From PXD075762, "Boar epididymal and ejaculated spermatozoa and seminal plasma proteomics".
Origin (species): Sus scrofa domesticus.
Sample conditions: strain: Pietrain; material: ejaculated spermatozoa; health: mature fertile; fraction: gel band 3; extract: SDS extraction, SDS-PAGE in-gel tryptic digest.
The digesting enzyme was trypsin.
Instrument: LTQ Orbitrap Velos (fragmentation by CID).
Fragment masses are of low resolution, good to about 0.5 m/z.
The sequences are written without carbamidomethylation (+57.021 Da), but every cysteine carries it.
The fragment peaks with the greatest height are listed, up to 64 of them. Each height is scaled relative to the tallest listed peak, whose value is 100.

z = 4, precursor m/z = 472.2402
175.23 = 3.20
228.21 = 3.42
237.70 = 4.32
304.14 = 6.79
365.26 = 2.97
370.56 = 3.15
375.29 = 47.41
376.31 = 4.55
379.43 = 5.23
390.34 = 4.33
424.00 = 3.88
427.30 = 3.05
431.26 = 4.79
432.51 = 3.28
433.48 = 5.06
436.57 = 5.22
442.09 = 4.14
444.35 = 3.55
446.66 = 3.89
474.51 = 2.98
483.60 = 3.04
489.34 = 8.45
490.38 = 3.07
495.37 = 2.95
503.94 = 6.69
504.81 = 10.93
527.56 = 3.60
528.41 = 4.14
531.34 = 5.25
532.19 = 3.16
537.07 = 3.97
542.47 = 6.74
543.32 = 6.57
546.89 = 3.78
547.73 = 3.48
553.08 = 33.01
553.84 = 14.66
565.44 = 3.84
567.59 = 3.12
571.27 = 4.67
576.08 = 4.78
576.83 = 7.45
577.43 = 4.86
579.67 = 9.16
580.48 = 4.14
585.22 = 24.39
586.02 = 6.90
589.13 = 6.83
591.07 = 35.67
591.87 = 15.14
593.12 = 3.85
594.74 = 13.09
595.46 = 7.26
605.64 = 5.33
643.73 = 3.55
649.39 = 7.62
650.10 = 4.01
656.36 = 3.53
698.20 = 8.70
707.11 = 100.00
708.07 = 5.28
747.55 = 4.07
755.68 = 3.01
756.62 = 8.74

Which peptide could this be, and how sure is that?
1. FLRNPEKPADEDVAER - 0.99

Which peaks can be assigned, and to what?
175.23 y1 | 304.14 y2 | 375.29 y3 | 531.34 b4 | 585.22 b10^2+ | 707.11 b12^2+ | 756.62 b13^2+ | 504.81 b13^3+ | 698.20 b12-H2O^2+ or b12-NH3^2+ | 376.31 y3 isotope

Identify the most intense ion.
The annotation at m/z 707.11 is b12^2+, which stands for the first 12 residues (FLRNPEKPADED), charge 2+.

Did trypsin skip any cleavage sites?
The count is 1, after R3.

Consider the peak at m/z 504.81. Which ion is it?
m/z 504.81 is labelled b13^3+, which refers to the first 13 residues (FLRNPEKPADEDV), charge 3+.

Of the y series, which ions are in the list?
y1, y2 and y3.